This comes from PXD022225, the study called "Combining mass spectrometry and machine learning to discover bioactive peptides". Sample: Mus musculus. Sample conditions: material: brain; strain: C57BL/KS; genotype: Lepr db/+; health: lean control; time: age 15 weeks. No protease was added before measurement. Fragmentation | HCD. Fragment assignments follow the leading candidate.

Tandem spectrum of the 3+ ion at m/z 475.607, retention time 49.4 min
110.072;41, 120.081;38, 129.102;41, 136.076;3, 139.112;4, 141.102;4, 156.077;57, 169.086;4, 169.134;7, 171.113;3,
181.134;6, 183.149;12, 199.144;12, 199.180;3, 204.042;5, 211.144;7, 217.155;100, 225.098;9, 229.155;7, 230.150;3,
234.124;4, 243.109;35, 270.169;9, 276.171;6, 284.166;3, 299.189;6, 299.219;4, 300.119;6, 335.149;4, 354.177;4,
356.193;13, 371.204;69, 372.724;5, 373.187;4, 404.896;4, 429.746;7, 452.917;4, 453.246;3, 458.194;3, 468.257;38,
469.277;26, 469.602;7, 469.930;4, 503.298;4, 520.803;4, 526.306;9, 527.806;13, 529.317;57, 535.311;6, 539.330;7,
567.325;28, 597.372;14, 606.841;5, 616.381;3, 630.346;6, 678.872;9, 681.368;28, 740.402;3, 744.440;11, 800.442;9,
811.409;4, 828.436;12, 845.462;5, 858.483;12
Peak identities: imm H (110.072); b2-NH3++ (120.081); y1 (156.077); y2-H2O (225.098); y2 (243.109); internal-FK (276.171); b5++ (284.166); y5++ (299.189); b3-NH3 (354.177); y3 (356.193); b3 (371.204); y6++ (372.724); y7++ (429.746); b4 (468.257); y4 (469.277); precursor-H2O+++ (469.602); precursor-NH3+++ (469.930); internal-NFKL (503.298); b9-H2O++ (526.306); y9++ (527.806); b9++ (535.311); a5 (539.330); b5 (567.325); y5 (597.372); b6 (681.368); y6 (744.440); a7 (800.442); b7-NH3 (811.409); b7 (828.436); y7 (858.483)
First choice: RVDPVNFKLLSH, probability 99%
Modified residues: none | Elemental formula: C65H105N19O17 | Calculated monoisotopic mass: 1423.7936 Da | Bonds covered: 9 of 11 | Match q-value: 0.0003